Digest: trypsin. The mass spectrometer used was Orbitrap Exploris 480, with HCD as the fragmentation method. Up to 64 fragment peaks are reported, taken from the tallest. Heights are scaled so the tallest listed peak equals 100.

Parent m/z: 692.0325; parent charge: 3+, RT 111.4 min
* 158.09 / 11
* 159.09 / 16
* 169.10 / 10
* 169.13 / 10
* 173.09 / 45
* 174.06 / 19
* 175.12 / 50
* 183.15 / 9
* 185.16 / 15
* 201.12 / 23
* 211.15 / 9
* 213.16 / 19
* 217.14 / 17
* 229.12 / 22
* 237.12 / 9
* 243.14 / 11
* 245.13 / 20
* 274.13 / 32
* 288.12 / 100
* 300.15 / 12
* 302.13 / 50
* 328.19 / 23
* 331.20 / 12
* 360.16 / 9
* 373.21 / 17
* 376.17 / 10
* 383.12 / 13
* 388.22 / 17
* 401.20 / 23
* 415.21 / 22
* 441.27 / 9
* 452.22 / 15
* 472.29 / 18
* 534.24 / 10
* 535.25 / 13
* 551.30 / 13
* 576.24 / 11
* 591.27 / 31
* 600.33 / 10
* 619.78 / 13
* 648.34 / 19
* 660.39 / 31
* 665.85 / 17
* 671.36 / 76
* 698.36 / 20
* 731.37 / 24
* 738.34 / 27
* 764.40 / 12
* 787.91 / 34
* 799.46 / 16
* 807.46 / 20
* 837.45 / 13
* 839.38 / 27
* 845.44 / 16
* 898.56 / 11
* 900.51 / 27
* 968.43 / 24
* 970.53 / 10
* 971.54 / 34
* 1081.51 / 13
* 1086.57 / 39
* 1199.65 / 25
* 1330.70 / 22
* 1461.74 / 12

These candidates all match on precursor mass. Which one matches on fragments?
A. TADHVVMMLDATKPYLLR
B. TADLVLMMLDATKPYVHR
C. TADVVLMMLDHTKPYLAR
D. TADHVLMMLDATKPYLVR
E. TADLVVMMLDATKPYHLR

Option B: TADLVLMMLDATKPYVHR. Ion types: b and y; matched: 4 for A, 17 for B, 3 for C, 3 for D and 6 for E.

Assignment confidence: confident, 99%
Fragment assignments:
ion	m/z
y1-NH3	158.09
b2	173.09
y1	175.12
internal LV-CO	185.16
internal DL-CO	201.12
internal LV	213.16
internal LM-CO	217.14
internal DL	229.12
internal LM	245.13
b3	288.12
internal ADL	300.15
internal DLV	328.19
internal MLD	360.16
a4	373.21
internal LMM	376.17
b4	401.20
internal DLVL	441.27
y10^2+	600.33
y11^2+	665.85
y5	671.36
y12^2+	731.37
y13^2+	787.91
y6	799.46
y14^2+	837.45
y7	900.51
y8	971.54
y9	1086.57
y10	1199.65
y11	1330.70
y12	1461.74